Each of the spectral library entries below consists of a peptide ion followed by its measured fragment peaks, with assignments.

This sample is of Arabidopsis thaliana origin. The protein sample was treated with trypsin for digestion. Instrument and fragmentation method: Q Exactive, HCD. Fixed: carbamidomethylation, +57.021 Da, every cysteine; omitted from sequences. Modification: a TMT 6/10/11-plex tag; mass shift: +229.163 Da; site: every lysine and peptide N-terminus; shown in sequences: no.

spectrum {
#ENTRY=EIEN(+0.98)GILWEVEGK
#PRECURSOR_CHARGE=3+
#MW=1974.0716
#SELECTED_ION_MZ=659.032
111.0588 0.02
120.0805 0.04
132.0807 0.05
141.1008 0.03
159.0915 0.80 <W immonium>
170.0602 0.07
173.4513 0.06
183.1124 0.06
187.0866 0.05
201.1232 0.09 <internal EV-28>
216.1020 0.04
229.1180 0.04 <internal EV>
230.1699 0.16 <intact tag>
272.1759 0.05 <internal LW-28>
272.6675 0.04 <y3-18^2+>
288.1343 0.05 <internal WE-28>
299.1025 0.12
300.1703 0.09 <internal LW>
316.1287 0.15 <internal WE>
359.2114 0.08 <b1>
376.2750 0.24 <y1>
414.2868 0.03
415.1947 0.02 <internal WEV>
429.2113 0.03 <internal LWE>
432.2957 0.03
433.2966 0.86 <y2>
472.2964 0.08 <b2>
475.3445 0.06
544.3273 0.10 <y3-18>
561.3375 0.04
562.3394 0.86 <y3>
576.3909 0.08
577.1589 0.02
593.3212 0.13
601.3387 0.18 <b3>
604.3923 0.04
619.3536 0.04
648.3840 0.02
661.4079 0.59 <y4>
716.3658 0.34 <b4>
723.4567 0.02
737.9729 0.02
745.3914 0.03 <a5>
772.4415 0.09 <y5-18>
773.3865 0.57 <b5>
790.4511 0.33 <y5>
810.4824 0.03
817.4733 0.03
836.3283 0.03
840.4517 0.02
858.4771 0.26 <a6>
868.4606 0.03 <b6-18>
885.4747 0.06
886.4716 0.86 <b6>
965.3751 0.10
967.3600 0.04
971.5587 0.11 <a7>
976.5298 0.13 <y6>
981.5320 0.02
998.5663 0.04
999.5547 1.00 <b7>
1157.6385 0.03 <a8>
1185.6243 0.12 <b8>
1314.6760 0.08 <b9>
}
Estimated probability: 99%

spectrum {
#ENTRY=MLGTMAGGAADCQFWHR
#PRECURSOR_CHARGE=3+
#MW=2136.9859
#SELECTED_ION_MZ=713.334
104.0527 0.11 <M immonium>
110.0701 0.07 <H immonium>
133.0428 0.08 <C(cam) immonium>
159.0906 0.05 <W immonium>
173.4573 0.15
175.1189 0.34 <y1>
186.0872 0.14 <internal AGG>
230.1700 0.18 <intact tag>
248.1779 0.06
289.0940 0.05 <internal CQ>
295.1496 0.07 <y2-17>
312.1772 0.31 <y2>
361.2091 0.14 <b1>
373.1976 0.08
376.2755 0.08
382.2034 0.06
404.1222 0.05 <internal DCQ>
417.7231 0.12
433.2963 0.10
446.2365 0.14
458.2788 0.07
467.2086 0.06 <y6^2+>
474.2917 0.12 <b2>
474.7424 0.06
498.2566 0.29 <y3>
524.7204 0.07 <y7^2+>
531.3175 0.18 <b3>
588.3401 0.07
603.4051 0.12
604.3654 0.12 <a4>
614.3532 0.21 <b4-18>
632.3643 1.00 <b4>
645.3198 0.26 <y4>
683.3904 0.11
707.4152 0.05
735.4052 0.10 <a5>
745.3959 0.09 <b5-18>
756.3572 0.07 <y5-17>
763.4039 0.66 <b5>
765.4014 0.11
769.3520 0.10
773.3832 0.15 <y5>
796.4707 0.07
834.4422 0.21 <b6>
890.4747 0.05
891.4694 0.16 <b7>
892.4531 0.09
917.3877 0.06
933.4128 0.38 <y6>
948.4827 0.36 <b8>
991.5106 0.08
991.9800 0.09
992.4968 0.09
1019.5253 0.13 <b9>
1031.4081 0.06 <y7-17>
1048.4413 0.36 <y7>
1119.4749 0.35 <y8>
1190.5128 0.08 <y9>
1205.5820 0.11 <b11>
1247.5502 0.08 <y10>
1248.5255 0.07
1304.5544 0.23 <y11>
1375.6162 0.09
1376.5911 0.07
}
Estimated probability: 99%

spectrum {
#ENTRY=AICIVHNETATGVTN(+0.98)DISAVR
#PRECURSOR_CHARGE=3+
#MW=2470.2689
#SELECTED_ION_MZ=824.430
110.0711 0.55 <H immonium>
173.4459 0.23
173.4652 0.12
175.1189 0.17 <y1>
230.1692 0.23 <intact tag>
245.1812 0.25
248.1777 0.07
252.1065 0.10 <internal HN>
287.6628 0.08
301.2045 0.08 <b1>
376.2741 0.07
414.2935 0.18 <b2>
462.2695 0.31 <b6^2+>
483.3130 0.06
519.2928 0.28 <b7^2+>
520.2858 0.07
545.3382 0.27 <y5>
568.8265 0.07
569.8196 0.09
570.3137 0.09
574.3171 0.39 <b3>
583.8118 0.42 <b8^2+>
617.3158 0.06
625.3339 0.29 <b9-18^2+>
625.8200 0.16 <b9-17^2+>
634.3341 0.13 <b9^2+>
645.8500 0.06
659.4177 0.16
660.3668 0.24 <y6>
660.8441 0.09 <b10-18^2+>
661.3564 0.12
669.8532 0.06 <b10^2+>
687.4064 0.68 <b4>
702.8549 0.06
711.8698 0.07 <b11-17^2+>
720.3720 0.07 <b11^2+>
748.8882 0.07 <b12^2+>
758.4736 0.07 <a5>
771.3980 0.26
775.3866 0.11 <y7>
784.3881 0.10
785.4591 0.06
786.4739 1.00 <b5>
791.9050 0.06
792.8929 0.25
802.9033 0.11
803.4053 0.17
804.0790 0.09
818.4321 0.09 <precursor-18^3+>
818.7505 0.07 <precursor-17^3+>
843.4002 0.08 <y16^2+>
876.4463 0.25 <y8>
923.5301 0.10 <b6>
975.5043 0.08 <y9>
1032.5354 0.38 <y10>
1033.5212 0.15
1092.5975 0.26
1133.5747 0.39 <y11>
1136.6245 0.09
1158.6127 0.06
1204.6105 0.20 <y12>
1305.6647 0.24 <y13>
1434.6971 0.13 <y14>
1548.7296 0.16 <y15>
}
Estimated probability: 99%

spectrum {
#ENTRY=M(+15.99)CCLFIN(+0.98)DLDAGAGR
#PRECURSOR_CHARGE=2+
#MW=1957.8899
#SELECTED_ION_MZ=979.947
105.3255 0.02
105.3345 0.01
105.3812 0.02
105.3902 0.01
105.4369 0.01
158.0923 0.03 <y1-17>
173.4568 0.01
175.1188 0.04 <y1>
188.1594 0.01
215.1134 0.02 <y2-17>
230.1698 0.11 <intact tag>
232.1407 0.01 <y2>
285.2116 0.03
286.1517 0.01 <y3-17>
313.2068 0.04
330.2327 0.01
343.1736 0.02 <y4-17>
344.1436 0.02 <internal IN(+0.98)D>
360.1985 0.03 <y4>
377.2051 0.02 <b1>
388.1835 0.02
414.2090 0.02 <y5-17>
431.2353 0.40 <y5>
445.2437 0.01
473.2390 0.03 <b2-64>
529.2368 0.01 <y6-17>
546.2611 0.02 <y6>
605.2726 0.03
633.2684 0.04 <b3-64>
659.3467 0.19 <y7>
697.2645 0.01 <b3>
718.3577 0.03
746.3530 0.08 <b4-64>
774.3743 0.14 <y8>
810.3521 0.02 <b4>
844.9481 0.02
865.4231 0.02
889.4318 0.14
893.4213 0.09 <b5-64>
902.4450 0.02
903.4552 0.03
905.4274 0.08
938.9512 0.02
939.4493 0.03
947.4818 0.01
947.9539 1.00 <precursor-64^2+>
949.4398 0.09
957.4182 0.03 <b5>
972.4399 0.03
1002.4843 0.04 <y10>
1006.5038 0.04 <b6-64>
1121.5300 0.07 <b7-64>
1149.5549 0.05 <y11>
1236.5581 0.08 <b8-64>
1262.6361 0.02 <y12>
1422.6693 0.02 <y13>
1464.6746 0.03 <b10-64>
}
Estimated probability: 98%

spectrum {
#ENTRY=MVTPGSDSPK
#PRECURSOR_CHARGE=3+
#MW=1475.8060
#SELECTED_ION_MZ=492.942
110.0710 0.04
155.0812 0.09 <internal PG>
157.0604 0.03
157.0970 0.03
173.4495 0.06
175.0714 0.04 <internal SD-28>
175.1190 0.06
203.0658 0.09 <internal SD>
224.1022 0.04 <internal PGS-18>
230.1699 0.34 <intact tag>
237.1675 0.44 <y2^2+>
242.1134 0.06 <internal PGS>
247.1272 0.03
271.1586 0.08
273.2123 0.06
280.6837 0.03 <y3^2+>
284.6547 0.04
285.1565 0.49
301.2072 0.10
306.6811 0.04
320.6751 0.36
333.2162 0.06 <a1>
339.1289 0.10
356.2117 0.07
357.1395 0.17 <internal PGSD>
361.2102 0.25 <b1>
365.2383 0.03
370.2090 0.06
376.2752 0.54 <y1>
426.1598 0.03
432.2473 0.09
432.2930 0.03
444.1723 0.04 <internal PGSDS>
453.2716 0.04
460.2786 0.47 <b2>
472.3250 0.03
473.3283 1.00 <y2>
517.2945 0.14
533.3317 0.08 <a3>
543.3142 0.17 <b3-18>
560.3635 0.19 <y3>
561.3254 0.91 <b3>
567.3394 0.04
569.3068 0.12
640.3417 0.13
657.3716 0.04 <y4-18>
659.8644 0.03
660.3694 0.07
660.8712 0.11
675.3825 0.08 <y4>
685.4817 0.15
715.4003 0.21 <b5>
739.4083 0.04
744.4050 0.03 <y5-18>
762.4174 0.04 <y5>
774.4302 0.03
784.4234 0.04 <b6-18>
801.4301 0.05 <y6-18>
802.4285 0.08 <b6>
819.4407 0.07 <y6>
826.4603 0.04
827.5616 0.03
828.5490 0.06
917.4578 0.16 <b7>
}
Estimated probability: 99%